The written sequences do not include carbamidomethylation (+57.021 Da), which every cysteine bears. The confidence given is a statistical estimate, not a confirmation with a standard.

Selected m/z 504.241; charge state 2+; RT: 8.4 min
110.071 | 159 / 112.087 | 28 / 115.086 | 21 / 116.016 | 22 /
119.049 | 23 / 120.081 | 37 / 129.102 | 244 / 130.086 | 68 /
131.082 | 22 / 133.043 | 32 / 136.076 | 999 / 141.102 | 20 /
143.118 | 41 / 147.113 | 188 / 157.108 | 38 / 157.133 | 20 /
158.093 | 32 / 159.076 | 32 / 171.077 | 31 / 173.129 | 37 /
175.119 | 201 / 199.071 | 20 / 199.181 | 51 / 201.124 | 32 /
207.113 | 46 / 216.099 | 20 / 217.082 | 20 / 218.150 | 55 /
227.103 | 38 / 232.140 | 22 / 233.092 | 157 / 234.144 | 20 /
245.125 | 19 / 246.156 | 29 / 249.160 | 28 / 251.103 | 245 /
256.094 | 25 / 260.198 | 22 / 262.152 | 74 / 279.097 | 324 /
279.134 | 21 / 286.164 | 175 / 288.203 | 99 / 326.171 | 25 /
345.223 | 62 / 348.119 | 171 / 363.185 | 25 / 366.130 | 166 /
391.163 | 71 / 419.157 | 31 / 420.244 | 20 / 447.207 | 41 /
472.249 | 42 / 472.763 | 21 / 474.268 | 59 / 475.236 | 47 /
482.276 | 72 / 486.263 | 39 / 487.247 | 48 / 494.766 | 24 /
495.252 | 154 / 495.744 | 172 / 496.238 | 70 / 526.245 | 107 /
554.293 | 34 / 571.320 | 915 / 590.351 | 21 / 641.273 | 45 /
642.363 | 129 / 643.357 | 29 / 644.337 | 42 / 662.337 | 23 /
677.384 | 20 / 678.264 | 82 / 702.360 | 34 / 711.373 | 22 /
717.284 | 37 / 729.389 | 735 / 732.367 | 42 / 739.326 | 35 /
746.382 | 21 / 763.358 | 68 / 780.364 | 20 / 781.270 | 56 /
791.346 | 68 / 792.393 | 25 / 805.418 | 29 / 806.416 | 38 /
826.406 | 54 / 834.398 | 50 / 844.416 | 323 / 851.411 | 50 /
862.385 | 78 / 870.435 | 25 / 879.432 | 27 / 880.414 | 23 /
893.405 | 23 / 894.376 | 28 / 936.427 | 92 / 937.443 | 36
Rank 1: YDSAPEVAR
Estimated confidence: fairly high, 90%
Next best: none close
Modified residues: none | Theoretical neutral mass: 1006.4720 Da | Intensity explained: 56% | Bond coverage: 8 of 8 | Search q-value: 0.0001 | Order taken from the database: none
Marked peaks: 175.12 -> y1; 246.16 -> y2; 345.22 -> y3; 474.27 -> y4; 571.32 -> y5; 286.16 -> y5²⁺; 642.36 -> y6; 729.39 -> y7; 844.42 -> y8; 279.10 -> b2; 366.13 -> b3; 157.11 -> y1-H2O; 158.09 -> y1-NH3; 554.29 -> y5-NH3; 711.37 -> y7-H2O; 826.41 -> y8-H2O; 348.12 -> b3-H2O; 419.16 -> b4-H2O; 251.10 -> a2; 131.08 -> int. SA-CO; 159.08 -> int. SA; 227.10 -> int. PE; 326.17 -> int. PEV; 112.09 -> immonium R-NH3; 136.08 -> immonium Y

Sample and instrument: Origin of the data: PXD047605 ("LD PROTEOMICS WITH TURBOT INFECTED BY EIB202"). The sample was prepared from Scophthalmus maximus. The protease used was trypsin. Which instrument and fragmentation? Q Exactive HF and HCD.